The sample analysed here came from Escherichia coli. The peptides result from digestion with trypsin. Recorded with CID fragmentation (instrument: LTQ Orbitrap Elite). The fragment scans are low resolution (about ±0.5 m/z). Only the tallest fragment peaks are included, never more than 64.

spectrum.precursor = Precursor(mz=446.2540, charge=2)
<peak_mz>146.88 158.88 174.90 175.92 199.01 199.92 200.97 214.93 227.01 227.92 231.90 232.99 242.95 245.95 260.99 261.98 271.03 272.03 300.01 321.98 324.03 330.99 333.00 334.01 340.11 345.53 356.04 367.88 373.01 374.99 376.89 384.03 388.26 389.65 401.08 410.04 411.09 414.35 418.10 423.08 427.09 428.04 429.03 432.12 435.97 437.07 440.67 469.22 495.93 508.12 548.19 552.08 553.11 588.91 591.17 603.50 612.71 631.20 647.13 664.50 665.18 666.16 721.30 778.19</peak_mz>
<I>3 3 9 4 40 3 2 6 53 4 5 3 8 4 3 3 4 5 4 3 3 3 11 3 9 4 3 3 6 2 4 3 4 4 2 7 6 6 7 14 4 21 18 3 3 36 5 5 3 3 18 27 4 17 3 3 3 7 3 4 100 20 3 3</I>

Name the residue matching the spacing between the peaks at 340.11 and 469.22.
The observed gap, 129.11, agrees with the residue mass of glutamate (E), 129.04.

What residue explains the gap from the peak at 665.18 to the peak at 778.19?
The gap amounts to 113.01; the matching residue is leucine or isoleucine (L/I) at residue mass 113.08.

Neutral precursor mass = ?
890.493 Da. Working: subtract the proton mass 1.00728 from the m/z, then multiply by 2.

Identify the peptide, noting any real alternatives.
#1 LLLETM[+15.9949]R (confidence 99%)

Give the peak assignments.
665.18 -> y5; 227.01 -> b2; 199.01 -> a2; 437.07 -> parent-H2O²⁺; 552.08 -> y4; 666.16 -> y5 iso1; 423.08 -> y3; 333.00 -> y5²⁺; 340.11 -> b3; 174.90 -> y1; 469.22 -> b4; 553.11 -> y4 iso1; 778.19 -> y6; 321.98 -> y2

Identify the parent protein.
Glucose-6-phosphate 1-dehydrogenase (zwf, Q8XCJ6), residues 424 to 430.

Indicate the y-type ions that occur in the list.
y1, y2, y3, y4, y5 and y6.

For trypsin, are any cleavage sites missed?
None present.

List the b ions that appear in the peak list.
b2, b3 and b4.